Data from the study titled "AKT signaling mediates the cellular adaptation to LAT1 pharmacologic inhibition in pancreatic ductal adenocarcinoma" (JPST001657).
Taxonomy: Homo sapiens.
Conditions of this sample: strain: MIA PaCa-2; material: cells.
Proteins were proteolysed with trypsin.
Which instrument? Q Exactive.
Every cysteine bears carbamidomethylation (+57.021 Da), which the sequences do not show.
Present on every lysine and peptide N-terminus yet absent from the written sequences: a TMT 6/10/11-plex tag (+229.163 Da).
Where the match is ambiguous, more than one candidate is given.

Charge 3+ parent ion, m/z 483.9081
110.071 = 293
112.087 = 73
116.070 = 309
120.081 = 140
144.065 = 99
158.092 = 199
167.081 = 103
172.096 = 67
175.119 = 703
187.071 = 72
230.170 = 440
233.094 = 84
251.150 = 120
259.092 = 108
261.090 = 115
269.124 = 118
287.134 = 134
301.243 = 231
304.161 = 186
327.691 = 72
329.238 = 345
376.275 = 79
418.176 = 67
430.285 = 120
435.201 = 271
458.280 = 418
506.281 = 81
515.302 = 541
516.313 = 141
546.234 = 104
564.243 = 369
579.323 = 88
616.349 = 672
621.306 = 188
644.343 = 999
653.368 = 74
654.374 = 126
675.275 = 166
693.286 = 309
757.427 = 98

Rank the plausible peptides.
* VEGELEEMER 0.99

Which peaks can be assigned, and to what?
112.087 = immonium R-NH3 | 158.092 = y1-NH3+ | 175.119 = y1+ | 187.071 = internal EG | 230.170 = intact tag | 233.094 = internal EM-CO | 259.092 = internal EE | 261.090 = internal EM | 287.134 = y2-NH3+ | 301.243 = a1+ | 304.161 = y2+ | 329.238 = b1+ | 418.176 = y3-NH3+ | 430.285 = a2+ | 435.201 = y3+ | 458.280 = b2+ | 515.302 = b3+ | 546.234 = y4-H2O+ | 564.243 = y4+ | 616.349 = a4+ | 644.343 = b4+ | 675.275 = y5-H2O+ | 693.286 = y5+ | 757.427 = b5+

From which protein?
Myosin-10 (MYH10, P35580), residues 871 to 880.